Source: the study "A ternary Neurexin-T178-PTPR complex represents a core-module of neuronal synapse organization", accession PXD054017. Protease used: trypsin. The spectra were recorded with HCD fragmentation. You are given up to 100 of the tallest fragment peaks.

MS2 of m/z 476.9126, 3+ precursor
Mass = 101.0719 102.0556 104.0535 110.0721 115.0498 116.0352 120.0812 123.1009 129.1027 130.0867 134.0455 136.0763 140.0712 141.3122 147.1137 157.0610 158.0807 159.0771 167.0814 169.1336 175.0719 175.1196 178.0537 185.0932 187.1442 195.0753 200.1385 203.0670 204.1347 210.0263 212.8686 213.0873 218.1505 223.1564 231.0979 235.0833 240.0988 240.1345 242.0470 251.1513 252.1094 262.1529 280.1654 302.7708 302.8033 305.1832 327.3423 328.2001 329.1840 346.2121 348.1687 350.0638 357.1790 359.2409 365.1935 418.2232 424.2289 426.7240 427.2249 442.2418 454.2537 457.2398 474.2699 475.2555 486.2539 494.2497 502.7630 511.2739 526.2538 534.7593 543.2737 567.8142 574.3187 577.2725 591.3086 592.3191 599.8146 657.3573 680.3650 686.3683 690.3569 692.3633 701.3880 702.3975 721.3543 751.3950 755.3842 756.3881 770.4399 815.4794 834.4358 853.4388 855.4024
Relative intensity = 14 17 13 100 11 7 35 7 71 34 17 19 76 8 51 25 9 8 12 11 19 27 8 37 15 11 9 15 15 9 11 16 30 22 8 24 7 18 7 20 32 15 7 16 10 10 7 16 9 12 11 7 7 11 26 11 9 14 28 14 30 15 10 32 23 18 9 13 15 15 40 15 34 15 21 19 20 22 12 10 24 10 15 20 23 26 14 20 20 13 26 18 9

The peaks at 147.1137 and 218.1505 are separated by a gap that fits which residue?
The peaks are 71.0368 apart, matching alanine (A) with residue mass 71.0371.

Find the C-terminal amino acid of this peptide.
K, that is, lysine.

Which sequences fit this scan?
{"ETLNHLM[Oxidation]VEQAK": "confident, 99%"}

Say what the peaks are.
* 110.0721 = Imm-H
* 129.1027 = y1-H2O
* 147.1137 = y1
* 543.2737 = y9²⁺
* 130.0867 = y1-NH3
* 574.3187 = y5
* 475.2555 = y4
* 454.2537 = y8-CH4SO²⁺
* 218.1505 = y2
* 365.1935 = LNH internal
* 834.4358 = y7
* 690.3569 = b6-H2O
* 721.3543 = y6
* 486.2539 = y8²⁺
* 657.3573 = y6-CH4SO
* 591.3086 = y10-NH3²⁺
* 770.4399 = y7-CH4SO
* 599.8146 = y10²⁺
* 102.0556 = a1
* 328.2001 = y3-H2O
* 213.0873 = b2-H2O
* 534.7593 = y9-NH3²⁺
* 567.8142 = y10-CH4SO²⁺
* 577.2725 = b5-H2O
* 457.2398 = y4-H2O
* 101.0719 = Imm-Q
* 104.0535 = Imm-M
* 511.2739 = y9-CH4SO²⁺
* 346.2121 = y3
* 855.4024 = b7
* 329.1840 = y3-NH3
* 200.1385 = y2-H2O
* 231.0979 = b2
* 357.1790 = VEQ internal

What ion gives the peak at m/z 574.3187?
m/z: 574.3187 | Ion: y5 | Description: the last 5 residues (VEQAK), charge 1+

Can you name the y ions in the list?
y1, y2, y3, y4, y5, y6, y7, y8, y9 and y10.